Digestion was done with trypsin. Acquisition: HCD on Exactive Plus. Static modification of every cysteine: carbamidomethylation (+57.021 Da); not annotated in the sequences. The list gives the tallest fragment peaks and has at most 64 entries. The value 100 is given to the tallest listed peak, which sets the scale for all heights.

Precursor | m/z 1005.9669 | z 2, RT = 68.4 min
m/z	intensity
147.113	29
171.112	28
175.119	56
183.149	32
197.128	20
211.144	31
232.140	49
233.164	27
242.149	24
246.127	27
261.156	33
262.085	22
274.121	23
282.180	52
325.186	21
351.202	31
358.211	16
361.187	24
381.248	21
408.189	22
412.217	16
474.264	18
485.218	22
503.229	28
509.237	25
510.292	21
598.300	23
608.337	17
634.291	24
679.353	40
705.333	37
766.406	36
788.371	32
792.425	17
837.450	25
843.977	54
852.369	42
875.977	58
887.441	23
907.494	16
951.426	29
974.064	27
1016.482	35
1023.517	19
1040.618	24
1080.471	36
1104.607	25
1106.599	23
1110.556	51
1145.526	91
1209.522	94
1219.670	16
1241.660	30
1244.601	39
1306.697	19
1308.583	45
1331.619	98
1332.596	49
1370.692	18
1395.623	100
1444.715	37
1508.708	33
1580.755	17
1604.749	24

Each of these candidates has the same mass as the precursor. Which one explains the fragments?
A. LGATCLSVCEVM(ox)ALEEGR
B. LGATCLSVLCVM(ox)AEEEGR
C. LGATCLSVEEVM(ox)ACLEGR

Answer C: LGATCLSVEEVM(ox)ACLEGR.

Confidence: 99%
Assignments: 171.112 is b2 | 175.119 is y1 | 232.140 is y2 | 242.149 is b3 | 325.186 is b4-H2O | 361.187 is y3 | 474.264 is y4 | 485.218 is b5-H2O | 503.229 is b5 | 598.300 is b6-H2O | 634.291 is y5 | 705.333 is y6 | 788.371 is y7-CH4SO | 852.369 is y7 | 887.441 is y8-CH4SO | 951.426 is y8 | 1016.482 is y9-CH4SO | 1080.471 is y9 | 1145.526 is y10-CH4SO | 1209.522 is y10 | 1308.583 is y11 | 1331.619 is y12-CH4SO | 1395.623 is y12 | 1444.715 is y13-CH4SO | 1508.708 is y13
Likely co-fragmented peptide: LFPLAVEHGAALIGLTM(ox)NK, charge 2, m/z 1006.06; its peaks: 147.113 is y1 | 261.156 is y2 | 358.211 is b3 | 408.189 is y3 | 509.237 is y4 | 792.425 is y7 | 1104.607 is y11 | 1106.599 is b11 | 1241.660 is y12